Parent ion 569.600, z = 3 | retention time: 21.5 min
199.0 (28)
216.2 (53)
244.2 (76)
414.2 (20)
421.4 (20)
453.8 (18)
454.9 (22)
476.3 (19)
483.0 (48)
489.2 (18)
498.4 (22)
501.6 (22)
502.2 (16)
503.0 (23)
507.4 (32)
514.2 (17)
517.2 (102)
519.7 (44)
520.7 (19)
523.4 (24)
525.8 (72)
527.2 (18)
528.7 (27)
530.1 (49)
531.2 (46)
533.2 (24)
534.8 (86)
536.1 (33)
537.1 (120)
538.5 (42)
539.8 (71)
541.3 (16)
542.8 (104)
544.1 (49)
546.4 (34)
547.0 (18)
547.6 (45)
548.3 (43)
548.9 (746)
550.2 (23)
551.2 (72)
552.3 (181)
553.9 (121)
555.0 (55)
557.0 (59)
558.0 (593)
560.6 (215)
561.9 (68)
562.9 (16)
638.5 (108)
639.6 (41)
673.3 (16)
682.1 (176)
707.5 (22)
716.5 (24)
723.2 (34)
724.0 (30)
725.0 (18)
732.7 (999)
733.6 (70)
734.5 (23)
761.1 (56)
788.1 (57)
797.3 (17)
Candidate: (cam)-GETSGRVDDNEETIK
Match confidence: moderate
Other contenders: GE(cam)TSGRVDDNEETIK [very weak]
Positional isomers that this scan does not fully resolve.
Protein: Adenylate kinase isoenzyme 1 (Ak1, Q9R0Y5)
Organism: Mus musculus
Assignments under the best match: y11(2+) = 638.5; y12(2+) = 682.1; y13(2+) = 732.7; b2 = 244.2; a2 = 216.2

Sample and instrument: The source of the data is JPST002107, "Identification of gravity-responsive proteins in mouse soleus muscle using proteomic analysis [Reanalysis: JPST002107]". Biological source: Mus musculus. The protein sample was treated with trypsin for digestion. Recorded with CID fragmentation (instrument: LTQ Orbitrap Elite). Fragments were measured at unit resolution, so match them within 0.5 m/z.